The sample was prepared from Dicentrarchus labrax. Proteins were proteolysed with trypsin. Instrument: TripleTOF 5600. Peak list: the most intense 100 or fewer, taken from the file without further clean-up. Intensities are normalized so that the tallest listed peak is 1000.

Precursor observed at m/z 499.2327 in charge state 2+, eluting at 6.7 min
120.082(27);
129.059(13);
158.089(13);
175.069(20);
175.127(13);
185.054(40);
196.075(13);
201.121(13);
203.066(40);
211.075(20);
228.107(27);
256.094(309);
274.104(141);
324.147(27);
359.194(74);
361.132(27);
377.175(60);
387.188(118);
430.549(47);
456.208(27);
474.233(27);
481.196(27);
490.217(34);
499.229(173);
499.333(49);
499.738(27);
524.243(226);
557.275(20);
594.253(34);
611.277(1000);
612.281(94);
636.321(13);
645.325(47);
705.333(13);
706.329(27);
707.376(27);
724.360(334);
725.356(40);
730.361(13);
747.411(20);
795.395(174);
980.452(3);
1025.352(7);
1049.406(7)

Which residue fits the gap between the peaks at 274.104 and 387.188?
Subtraction gives 113.084, which matches the residue mass of leucine or isoleucine (L/I) (113.084).

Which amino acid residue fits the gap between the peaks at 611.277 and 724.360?
Here the gap is 113.083, a match for leucine or isoleucine (L/I) with its residue mass of 113.084.

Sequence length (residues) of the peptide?
Length: 9 residues.

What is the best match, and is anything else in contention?
1. DSAISFSDR	0.99

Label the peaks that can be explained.
y3 = 377.175, y4 = 524.243, y5 = 611.277, y6 = 724.360, y7 = 795.395, b2 = 203.066, b3 = 274.104, b4 = 387.188, y5-NH3 = 594.253, b2-H2O = 185.054, b3-H2O = 256.094, b5-H2O = 456.208, a2 = 175.069, a4 = 359.194, precursor-H2O(2+) = 490.217, precursor(2+) = 499.229, internal IS = 201.121, immonium F = 120.082, y5 isotope = 612.281

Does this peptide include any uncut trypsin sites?
None were missed.

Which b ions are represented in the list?
b2, b3 and b4.